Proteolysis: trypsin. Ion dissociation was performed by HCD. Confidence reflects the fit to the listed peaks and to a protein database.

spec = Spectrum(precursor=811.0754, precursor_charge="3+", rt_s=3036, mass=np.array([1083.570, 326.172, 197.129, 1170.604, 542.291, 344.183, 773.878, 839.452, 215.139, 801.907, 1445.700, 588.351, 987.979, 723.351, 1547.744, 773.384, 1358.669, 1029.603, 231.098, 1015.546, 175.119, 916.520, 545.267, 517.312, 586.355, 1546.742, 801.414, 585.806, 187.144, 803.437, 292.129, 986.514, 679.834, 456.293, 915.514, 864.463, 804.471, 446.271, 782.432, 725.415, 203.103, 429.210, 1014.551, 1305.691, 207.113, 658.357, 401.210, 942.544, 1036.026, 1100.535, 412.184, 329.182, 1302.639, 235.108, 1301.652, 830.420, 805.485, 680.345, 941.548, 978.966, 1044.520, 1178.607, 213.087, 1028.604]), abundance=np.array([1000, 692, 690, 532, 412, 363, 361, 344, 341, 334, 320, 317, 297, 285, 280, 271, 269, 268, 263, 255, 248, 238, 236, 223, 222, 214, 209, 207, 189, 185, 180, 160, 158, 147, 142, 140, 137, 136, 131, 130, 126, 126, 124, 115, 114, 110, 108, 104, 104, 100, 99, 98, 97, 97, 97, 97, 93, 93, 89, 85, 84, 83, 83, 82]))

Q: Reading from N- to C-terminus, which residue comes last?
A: R = arginine.

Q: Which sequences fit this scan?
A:
  ITEIGGSNLTSGMSPFGGHAASAIR, probability 99%

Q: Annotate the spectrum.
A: 1083.57 is y(11); 326.17 is b(3)-H2O; 197.13 is b(2)-H2O; 1170.60 is y(12); 542.29 is y(11)^2+; 344.18 is b(3); 773.88 is y(16)^2+; 839.45 is y(9); 215.14 is b(2); 1445.70 is b(15); 588.35 is y(6); 987.98 is y(21)^2+; 723.35 is y(15)^2+; 1547.74 is y(16) M+1; 773.38 is y(24)^3+; 1358.67 is y(14); 231.10 is internal TE; 175.12 is y(1); 517.31 is y(5); 1546.74 is y(16); 585.81 is y(12)^2+; 187.14 is a(2); 986.51 is b(10); 679.83 is y(14)^2+; 446.27 is y(4); 782.43 is y(8); 725.42 is y(7); 203.10 is internal TE-CO; 1100.54 is y(23)-NH3^2+; 329.18 is internal NLT; 1301.65 is y(13); 830.42 is y(17)^2+; 978.97 is y(21)-H2O^2+; 1044.52 is y(22)^2+; 213.09 is internal TE-H2O